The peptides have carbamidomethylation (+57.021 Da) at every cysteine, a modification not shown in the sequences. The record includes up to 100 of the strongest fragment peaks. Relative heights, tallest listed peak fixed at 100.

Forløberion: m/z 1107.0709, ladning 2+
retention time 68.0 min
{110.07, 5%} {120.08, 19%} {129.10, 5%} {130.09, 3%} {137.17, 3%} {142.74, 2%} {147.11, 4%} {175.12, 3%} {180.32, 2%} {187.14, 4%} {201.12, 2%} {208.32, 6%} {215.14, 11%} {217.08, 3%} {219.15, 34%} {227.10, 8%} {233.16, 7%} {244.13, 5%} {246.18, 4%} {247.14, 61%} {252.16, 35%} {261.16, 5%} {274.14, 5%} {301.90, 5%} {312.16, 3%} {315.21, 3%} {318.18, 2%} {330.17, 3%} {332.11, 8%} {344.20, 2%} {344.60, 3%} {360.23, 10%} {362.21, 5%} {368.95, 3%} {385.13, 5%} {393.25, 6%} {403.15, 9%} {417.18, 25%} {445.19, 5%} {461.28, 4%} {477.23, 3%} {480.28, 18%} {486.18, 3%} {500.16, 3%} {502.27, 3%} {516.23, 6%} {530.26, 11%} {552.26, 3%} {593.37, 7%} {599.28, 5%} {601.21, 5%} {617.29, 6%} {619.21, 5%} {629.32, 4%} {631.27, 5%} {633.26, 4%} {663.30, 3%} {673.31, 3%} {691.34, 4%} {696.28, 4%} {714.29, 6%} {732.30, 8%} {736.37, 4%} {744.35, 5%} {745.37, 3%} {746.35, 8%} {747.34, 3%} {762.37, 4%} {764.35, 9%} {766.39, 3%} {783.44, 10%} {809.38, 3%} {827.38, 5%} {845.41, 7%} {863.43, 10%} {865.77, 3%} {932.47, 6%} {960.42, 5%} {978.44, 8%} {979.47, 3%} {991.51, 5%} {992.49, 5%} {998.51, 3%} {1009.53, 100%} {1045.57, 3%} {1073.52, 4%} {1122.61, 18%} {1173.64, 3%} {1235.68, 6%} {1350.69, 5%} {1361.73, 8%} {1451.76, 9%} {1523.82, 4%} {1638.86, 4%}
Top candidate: VFITDDATDLIPEW[+3.9949]LSFVK
Est. probability: 90%
Alternatives: none in contention
Modifications: oxidation to kynurenine on W14 | Molecular formula: C104H157N21O32 | Monoisotopic mass: 2212.1304 Da | Intensity explained: 67% | Backbone bonds with an ion: 15 of 18 | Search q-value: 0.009 | Precursor neutral mass: 2212.127 Da
Identified fragments: 120.08 imm F, 129.10 y1-H2O, 130.09 y1-NH3, 147.11 y1, 187.14 IT-CO internal, 201.12 LS internal, 215.14 IT internal, 217.08 TD internal, 219.15 a2, 227.10 PE internal, 233.16 FI-CO internal, 246.18 y2, 247.14 b2, 261.16 FI internal, 312.16 ITD-H2O internal, 330.17 ITD internal, 332.11 TDD internal, 360.23 b3, 362.21 FIT internal, 393.25 y3, 403.15 TDDA internal, 417.18 PEW[+3.9949] internal, 445.19 ITDD internal, 461.28 b4, 480.28 y4, 530.26 IPEW[+3.9949] internal, 593.37 y5, 617.29 PEW[+3.9949]LS internal, 673.31 b6-H2O, 691.34 b6, 744.35 b7-H2O, 762.37 b7, 783.44 y6, 845.41 b8-H2O, 863.43 b8, 960.42 b9-H2O, 978.44 b9, 991.51 y8-H2O, 992.49 y8-NH3, 1009.53 y8, 1073.52 b10-H2O, 1122.61 y9, 1235.68 y10, 1451.76 y12

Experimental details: Protease used: trypsin. Fragmentation: HCD; instrument: Q Exactive.